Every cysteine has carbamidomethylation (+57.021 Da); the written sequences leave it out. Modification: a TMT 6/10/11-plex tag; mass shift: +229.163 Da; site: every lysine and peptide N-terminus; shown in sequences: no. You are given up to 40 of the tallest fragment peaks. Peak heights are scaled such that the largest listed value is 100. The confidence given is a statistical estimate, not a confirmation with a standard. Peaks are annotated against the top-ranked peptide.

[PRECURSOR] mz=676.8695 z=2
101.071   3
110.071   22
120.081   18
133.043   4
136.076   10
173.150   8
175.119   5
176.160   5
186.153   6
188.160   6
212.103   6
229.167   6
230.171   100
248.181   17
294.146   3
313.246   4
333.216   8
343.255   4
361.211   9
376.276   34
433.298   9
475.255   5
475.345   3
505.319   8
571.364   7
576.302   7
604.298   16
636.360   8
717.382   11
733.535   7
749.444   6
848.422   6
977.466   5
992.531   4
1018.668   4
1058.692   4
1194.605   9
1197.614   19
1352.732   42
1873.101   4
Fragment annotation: y1 +K = 376.28, y2 +E = 505.32, y3 +M = 636.36, y4 +L = 749.44, y6 +NE = 992.53, b1 +M = 361.21, b2 +N = 475.26, b3 +E = 604.30, b4 +L = 717.38, b5 +M = 848.42, b6 +E = 977.47, a1 = 333.22, a3 = 576.30, parent = 1352.73, tag ion = 230.17
Candidate sequences:
  MNELMEK [very strong, 99%]
Mods: only the fixed ones
Elemental formula: C52[13C]8H103N11[15N]2O17S2
Monoisotopic mass: 1351.7245 Da
Explained intensity: 58%
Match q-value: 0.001
Protein match: HAUS augmin-like complex subunit 7 (HAUS7, Q99871)
Taxon: Homo sapiens
Residues whose order the peaks leave open: none

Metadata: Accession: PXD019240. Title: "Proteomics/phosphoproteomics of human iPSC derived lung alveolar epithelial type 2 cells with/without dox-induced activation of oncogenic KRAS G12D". The sample analysed here came from Homo sapiens. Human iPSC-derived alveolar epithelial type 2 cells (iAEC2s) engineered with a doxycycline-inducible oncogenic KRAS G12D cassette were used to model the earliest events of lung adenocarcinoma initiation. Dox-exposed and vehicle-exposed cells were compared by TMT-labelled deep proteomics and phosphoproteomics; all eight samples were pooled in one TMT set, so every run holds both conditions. Sample details: strain: iPSC line with NKX2-1 GFP and SFTPC tdTomato reporters; material: iPSC-derived alveolar epithelial type 2 cells; genotype: doxycycline-inducible KRAS G12D in AAVS1; extract: whole proteome; tmt mix: doxycycline vs vehicle. Cleaved with trypsin. For these measurements the instrument was Q Exactive HF-X. Fragment peaks have been charge-reduced to 1+ wherever their charge could be determined.